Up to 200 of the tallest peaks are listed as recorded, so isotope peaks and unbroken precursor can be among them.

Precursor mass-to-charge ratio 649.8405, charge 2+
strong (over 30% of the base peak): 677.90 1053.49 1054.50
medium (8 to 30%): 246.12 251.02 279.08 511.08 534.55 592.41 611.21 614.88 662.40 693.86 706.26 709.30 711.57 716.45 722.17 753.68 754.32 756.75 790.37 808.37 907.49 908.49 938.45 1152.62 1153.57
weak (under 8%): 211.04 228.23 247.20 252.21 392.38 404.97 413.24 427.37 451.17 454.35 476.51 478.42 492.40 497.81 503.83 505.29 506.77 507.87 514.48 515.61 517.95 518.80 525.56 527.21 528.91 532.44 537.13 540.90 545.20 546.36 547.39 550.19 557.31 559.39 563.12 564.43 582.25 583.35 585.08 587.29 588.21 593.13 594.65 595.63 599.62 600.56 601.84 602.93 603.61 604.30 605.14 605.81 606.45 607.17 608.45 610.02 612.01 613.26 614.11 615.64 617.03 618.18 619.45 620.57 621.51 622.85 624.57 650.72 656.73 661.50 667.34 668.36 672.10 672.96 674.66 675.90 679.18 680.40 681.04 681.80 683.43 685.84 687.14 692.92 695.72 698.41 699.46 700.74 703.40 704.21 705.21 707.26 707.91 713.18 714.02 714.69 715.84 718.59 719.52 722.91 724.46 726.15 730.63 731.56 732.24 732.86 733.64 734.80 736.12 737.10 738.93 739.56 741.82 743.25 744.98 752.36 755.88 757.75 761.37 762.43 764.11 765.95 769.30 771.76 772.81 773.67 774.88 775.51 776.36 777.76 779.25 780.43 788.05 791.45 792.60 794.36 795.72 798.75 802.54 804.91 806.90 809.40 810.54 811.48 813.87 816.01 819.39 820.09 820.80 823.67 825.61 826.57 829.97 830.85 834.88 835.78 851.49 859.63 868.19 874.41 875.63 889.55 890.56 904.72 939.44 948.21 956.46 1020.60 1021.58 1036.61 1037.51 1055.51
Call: DYIVFRGSDVK (prob. 99%)
PTMs: none
Elemental formula: C59H91N15O18
Matched intensity: 32%
Bonds covered: 9 of 10
Protein: Protein sum2 (sum2, Q9HGL3)
Species: Schizosaccharomyces pombe
Neutral mass: 1297.666 Da
Order not fixed by the main ion series: F5-R6
Fragment matches:
1053.49: b9
1054.50: b9 13C
246.12: y2
592.41: y10^2+
907.49: y8
808.37: y7
790.37: y7-H2O
1152.62: b10
251.02: a2
279.08: b2
938.45: b8
511.08: y9^2+
1153.57: b10 13C
908.49: y8 13C
809.40: y7 13C
505.29: y5
794.36: b6
1020.60: y9
939.44: b8 13C
851.49: b7
1021.58: y9 13C

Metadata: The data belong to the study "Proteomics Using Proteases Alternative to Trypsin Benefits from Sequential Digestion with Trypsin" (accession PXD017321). Organism of origin: Schizosaccharomyces pombe OY26. Sample conditions: strain: oy26; material: whole cell lysate; extract: in-gel digest with AspN. Cleavage enzyme: Asp-N. Instrument used: LTQ Orbitrap Elite. Fragmentation used: CID. Low-resolution MS/MS; allow 0.5 m/z on fragment masses.